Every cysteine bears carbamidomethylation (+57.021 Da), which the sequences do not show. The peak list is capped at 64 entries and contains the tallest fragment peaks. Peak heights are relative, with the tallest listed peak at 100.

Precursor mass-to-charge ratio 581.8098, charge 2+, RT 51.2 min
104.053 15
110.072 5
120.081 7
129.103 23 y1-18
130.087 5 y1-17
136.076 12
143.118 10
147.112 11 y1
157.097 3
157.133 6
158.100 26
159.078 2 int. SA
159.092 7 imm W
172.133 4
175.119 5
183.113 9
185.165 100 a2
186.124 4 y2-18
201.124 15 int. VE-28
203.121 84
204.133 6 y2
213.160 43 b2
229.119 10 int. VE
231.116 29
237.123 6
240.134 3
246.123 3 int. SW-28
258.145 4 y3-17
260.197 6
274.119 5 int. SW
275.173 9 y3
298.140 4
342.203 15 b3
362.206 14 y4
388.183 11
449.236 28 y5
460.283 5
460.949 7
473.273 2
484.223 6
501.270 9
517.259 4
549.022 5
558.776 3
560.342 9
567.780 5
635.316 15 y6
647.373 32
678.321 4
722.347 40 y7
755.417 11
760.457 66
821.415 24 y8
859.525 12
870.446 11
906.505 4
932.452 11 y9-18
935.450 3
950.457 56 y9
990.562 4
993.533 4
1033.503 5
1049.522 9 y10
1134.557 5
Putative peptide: LVEVSWSSAGK (prob. 99%)
Modifications: none
Formula: C52H83N13O17
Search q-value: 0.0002
Source protein: GTP diphosphokinase (relA, Q183H8)

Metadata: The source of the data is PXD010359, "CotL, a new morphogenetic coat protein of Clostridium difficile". Material from Clostridioides difficile 630 was analysed. The study characterises CotL, a spore coat protein of Clostridioides difficile needed for assembly of the spore coat and exosporium. Shotgun proteomics of purified spores was used to identify spore proteins. Only one run, from strain 630 spores, is deposited here. Experimental condition: strain: 630; material: spores; extract: total spore proteins, urea 8 M. Peptides were generated by digestion with trypsin. Instrument used: Q Exactive HF. Fragmentation used: HCD.